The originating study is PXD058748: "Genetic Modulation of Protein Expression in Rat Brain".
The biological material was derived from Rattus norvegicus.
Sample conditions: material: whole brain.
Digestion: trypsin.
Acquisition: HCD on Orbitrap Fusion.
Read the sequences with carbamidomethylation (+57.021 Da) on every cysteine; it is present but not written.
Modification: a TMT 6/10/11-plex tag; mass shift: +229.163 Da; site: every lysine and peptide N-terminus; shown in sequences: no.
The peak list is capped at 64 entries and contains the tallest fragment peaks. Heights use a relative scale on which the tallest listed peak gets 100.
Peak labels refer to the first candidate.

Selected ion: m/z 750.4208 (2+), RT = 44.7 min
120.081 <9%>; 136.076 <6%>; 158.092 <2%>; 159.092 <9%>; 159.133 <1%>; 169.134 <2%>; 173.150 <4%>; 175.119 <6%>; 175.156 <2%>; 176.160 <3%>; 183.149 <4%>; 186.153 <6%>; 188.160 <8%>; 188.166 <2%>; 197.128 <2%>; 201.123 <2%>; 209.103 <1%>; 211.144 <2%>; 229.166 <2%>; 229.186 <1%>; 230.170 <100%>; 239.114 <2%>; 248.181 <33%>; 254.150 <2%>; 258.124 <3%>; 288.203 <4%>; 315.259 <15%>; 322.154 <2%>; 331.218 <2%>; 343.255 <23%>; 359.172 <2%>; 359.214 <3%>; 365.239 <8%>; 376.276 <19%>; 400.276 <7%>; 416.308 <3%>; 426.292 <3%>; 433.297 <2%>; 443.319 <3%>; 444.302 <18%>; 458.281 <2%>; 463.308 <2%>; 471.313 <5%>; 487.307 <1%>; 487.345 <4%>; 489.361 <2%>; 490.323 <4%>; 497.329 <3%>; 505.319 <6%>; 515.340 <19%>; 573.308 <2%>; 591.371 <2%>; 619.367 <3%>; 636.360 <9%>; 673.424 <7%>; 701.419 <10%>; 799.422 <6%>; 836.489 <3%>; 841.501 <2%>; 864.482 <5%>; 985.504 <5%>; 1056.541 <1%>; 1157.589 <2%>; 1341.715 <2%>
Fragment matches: y1+ +K 376.276, y2+ +E 505.319, y3+ +M 636.360, y4+ +Y 799.422, y5+ +W 985.504, y6+ +A 1056.541, y7+ +T 1157.589, b1+ +L 343.255, b2+ +T 444.302, b3+ +A 515.340, b4+ +W 701.419, b5+ +Y 864.482, y2-H2O+ 487.307, b2-H2O+ 426.292, b3-H2O+ 497.329, a1+ 315.259, a2+ 416.308, a3+ 487.345, a4+ 673.424, a5+ 836.489, internal TAW 359.172, immonium Y 136.076, immonium W 159.092, cleaved tag 230.170
Candidate sequences:
1. LTAWYMEK: 0.99
Chemical formula: C65[13C]8H112N12[15N]2O17S
Intensity explained: 65%
Cleavages seen: 7 of 7
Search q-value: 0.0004